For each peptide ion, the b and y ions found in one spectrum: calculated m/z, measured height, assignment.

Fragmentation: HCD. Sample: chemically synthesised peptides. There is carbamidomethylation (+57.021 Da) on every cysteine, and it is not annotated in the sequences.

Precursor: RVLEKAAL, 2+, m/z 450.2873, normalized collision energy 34
[132.1019,354] "y1"
[203.1390,467] "y2"
[256.1768,81] "b2"
[274.1761,16] "y3"
[313.7029,81] "b5²⁺"
[349.2214,999] "b6²⁺"
[369.2609,290] "b3"
[384.7400,677] "b7²⁺"
[402.2711,32] "y4"
[498.3035,790] "b4"
[531.3137,177] "y5"
[626.3984,870] "b5"
[697.4355,467] "b6"
[768.4727,113] "b7"

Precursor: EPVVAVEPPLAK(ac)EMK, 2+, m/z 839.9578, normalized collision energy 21
[147.1128,10] "y1"
[326.1711,60] "b3"
[425.2395,110] "b4"
[478.2677,410] "y8²⁺"
[496.2766,130] "b5"
[595.3450,180] "b6"
[724.3876,260] "b7"
[955.5281,999] "y8"
[1084.5707,490] "y9"
[1183.6392,330] "y10"
[1254.6763,320] "y11"
[1353.7446,90] "y12"

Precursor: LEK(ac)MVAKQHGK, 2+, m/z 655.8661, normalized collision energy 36
[147.1128,170] "y1"
[204.1343,360] "y2"
[243.1339,250] "b2"
[341.1932,679] "y3"
[384.2298,30] "y7²⁺"
[413.2395,999] "b3"
[449.7500,50] "y8²⁺"
[469.2518,200] "y4"
[534.8028,380] "y9²⁺"
[544.2800,120] "b4"
[597.3467,300] "y5"
[599.3240,140] "y10²⁺"
[668.3839,609] "y6"
[767.4523,609] "y7"
[898.4927,639] "y8"
[1068.5983,270] "y9"

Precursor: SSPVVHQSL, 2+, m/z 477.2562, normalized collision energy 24
[175.0713,100] "b2"
[219.1339,20] "y2"
[390.2242,999] "y7²⁺"
[433.7402,30] "y8²⁺"
[484.2514,30] "y4"
[583.3198,40] "y5"
[682.3882,20] "y6"
[779.4410,160] "y7"

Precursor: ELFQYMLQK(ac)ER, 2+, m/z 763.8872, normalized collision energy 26
[175.1190,110] "y1"
[243.1339,310] "b2"
[304.1616,140] "y2"
[390.2024,100] "b3"
[474.2671,280] "y3"
[505.2604,30] "y7²⁺"
[518.2609,100] "b4"
[569.2897,80] "y8²⁺"
[602.3256,480] "y4"
[642.8239,250] "y9²⁺"
[681.3243,110] "b5"
[699.3659,10] "y10²⁺"
[715.4097,559] "y5"
[812.3647,70] "b6"
[846.4502,779] "y6"
[925.4488,50] "b7"
[1009.5135,999] "y7"
[1053.5073,20] "b8"
[1137.5721,360] "y8"
[1223.6129,20] "b9"
[1284.6405,180] "y9"